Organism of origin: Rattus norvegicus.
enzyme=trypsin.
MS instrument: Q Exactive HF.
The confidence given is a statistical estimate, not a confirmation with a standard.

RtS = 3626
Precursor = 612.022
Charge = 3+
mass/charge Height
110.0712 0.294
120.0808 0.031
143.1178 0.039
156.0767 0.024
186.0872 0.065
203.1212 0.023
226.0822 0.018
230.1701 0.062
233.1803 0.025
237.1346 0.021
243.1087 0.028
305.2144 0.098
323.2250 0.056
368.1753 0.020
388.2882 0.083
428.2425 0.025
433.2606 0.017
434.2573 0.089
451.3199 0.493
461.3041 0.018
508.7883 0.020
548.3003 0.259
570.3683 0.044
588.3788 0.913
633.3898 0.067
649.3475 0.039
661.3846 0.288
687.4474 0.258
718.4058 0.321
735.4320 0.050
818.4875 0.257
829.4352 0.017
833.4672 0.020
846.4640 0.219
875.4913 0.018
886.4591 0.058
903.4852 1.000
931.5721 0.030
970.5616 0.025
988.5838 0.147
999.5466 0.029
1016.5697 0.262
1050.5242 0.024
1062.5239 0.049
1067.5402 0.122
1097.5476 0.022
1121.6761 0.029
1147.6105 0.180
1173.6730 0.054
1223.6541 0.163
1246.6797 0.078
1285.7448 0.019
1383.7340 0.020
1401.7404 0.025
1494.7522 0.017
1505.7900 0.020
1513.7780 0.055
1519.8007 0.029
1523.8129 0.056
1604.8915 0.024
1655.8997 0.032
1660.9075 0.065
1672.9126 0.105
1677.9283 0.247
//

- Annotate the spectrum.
  110.0712: imm. H; 186.0872: GQ internal; 237.1346: VH internal; 243.1087: GQG internal; 305.2144: tag ion; 368.1753: MVH internal; 434.2573: b1; 451.3199: y1; 548.3003: b2; 570.3683: y2-H2O; 588.3788: y2; 633.3898: a3; 661.3846: b3; 687.4474: y3; 718.4058: b4; 818.4875: y4; 829.4352: b5-NH3; 846.4640: b5; 875.4913: a6; 886.4591: b6-NH3; 903.4852: b6; 931.5721: y5; 999.5466: b7-NH3; 1016.5697: b7; 1147.6105: b8; 1173.6730: y8; 1246.6797: b9; 1383.7340: b10

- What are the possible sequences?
  [TMTpro]-ENLGQGIMVHK[TMTpro]
Confidence: 99%
Other contenders: nothing close

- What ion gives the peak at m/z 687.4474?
  At m/z 687.4474 the ion is y3, which denotes the last 3 residues (VHK), charge 1+.

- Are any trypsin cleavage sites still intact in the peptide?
  Zero.

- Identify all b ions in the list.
  b1, b2, b3, b4, b5, b6, b7, b8, b9 and b10.

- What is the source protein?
  Epoxide hydrolase 1 (Ephx1, P07687), residues 376 to 386.